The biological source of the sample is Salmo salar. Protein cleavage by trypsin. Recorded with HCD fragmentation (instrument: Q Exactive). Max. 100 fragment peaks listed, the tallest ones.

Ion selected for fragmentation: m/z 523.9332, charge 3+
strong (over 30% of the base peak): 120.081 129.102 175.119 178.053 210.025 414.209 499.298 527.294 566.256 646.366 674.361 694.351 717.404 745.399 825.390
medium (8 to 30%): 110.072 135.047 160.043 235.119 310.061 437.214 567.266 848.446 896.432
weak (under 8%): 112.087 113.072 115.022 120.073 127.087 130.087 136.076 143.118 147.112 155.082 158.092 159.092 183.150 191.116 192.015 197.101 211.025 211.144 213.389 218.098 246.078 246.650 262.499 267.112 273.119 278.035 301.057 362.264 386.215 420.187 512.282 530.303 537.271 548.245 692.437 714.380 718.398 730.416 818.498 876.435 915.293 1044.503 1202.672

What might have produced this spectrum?
RGEALFAMKEFDR - confident

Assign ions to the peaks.
ion	m/z
immonium R-NH3	112.087
immonium F	120.081
y(1)-NH3	158.092
y(1)	175.119
b(2)-NH3	197.101
y(2)-NH3	273.119
a(4)	386.215
b(4)	414.209
y(3)-NH3	420.187
y(3)	437.214
a(5)	499.298
b(5)	527.294
y(4)-H2O	548.245
y(4)	566.256
a(6)	646.366
b(6)	674.361
y(5)	694.351
a(7)	717.404
b(7)	745.399
y(6)	825.390
a(8)	848.446
b(8)	876.435
y(7)	896.432

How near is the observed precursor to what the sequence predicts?
m/z (calc) = 523.9329; error = +0.5 ppm.

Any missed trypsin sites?
2 missed: after R1 and K9.